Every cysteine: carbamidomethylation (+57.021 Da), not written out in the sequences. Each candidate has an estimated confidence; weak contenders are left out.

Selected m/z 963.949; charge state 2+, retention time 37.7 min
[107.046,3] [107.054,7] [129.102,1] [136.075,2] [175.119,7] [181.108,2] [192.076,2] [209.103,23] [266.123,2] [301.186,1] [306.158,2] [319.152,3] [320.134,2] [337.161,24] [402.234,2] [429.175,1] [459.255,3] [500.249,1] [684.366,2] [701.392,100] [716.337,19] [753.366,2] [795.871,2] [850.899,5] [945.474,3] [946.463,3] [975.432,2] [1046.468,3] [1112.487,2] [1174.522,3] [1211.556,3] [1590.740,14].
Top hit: AHQPYGVQACVPCGPGTK
Posterior probability: 0.99
From protein: Endosome/lysosome-associated apoptosis and autophagy regulator 1 (ELAPOR1, Q6UXG2) | Protein positions: 629-646 | Species: Homo sapiens
Marked peaks:
129.10: y1-H2O
136.08: Y immonium
181.11: a2
209.10: b2
266.12: int(HQ)
319.15: b3-H2O
320.13: b3-NH3
337.16: b3
402.23: y4
459.26: y5
716.34: y7
753.37: b7
795.87: y15++
850.90: y16-H2O++
975.43: y9
1046.47: y10
1112.49: b10
1174.52: y11
1211.56: b11
1590.74: y15

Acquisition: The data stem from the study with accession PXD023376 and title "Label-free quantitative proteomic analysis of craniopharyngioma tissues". Organism(s): Homo sapiens. Conditions of this sample: material: tumor tissue; clinical group: adamantinomatous craniopharyngioma. enzyme=trypsin. Fragmentation by HCD; spectra measured on Q Exactive Plus.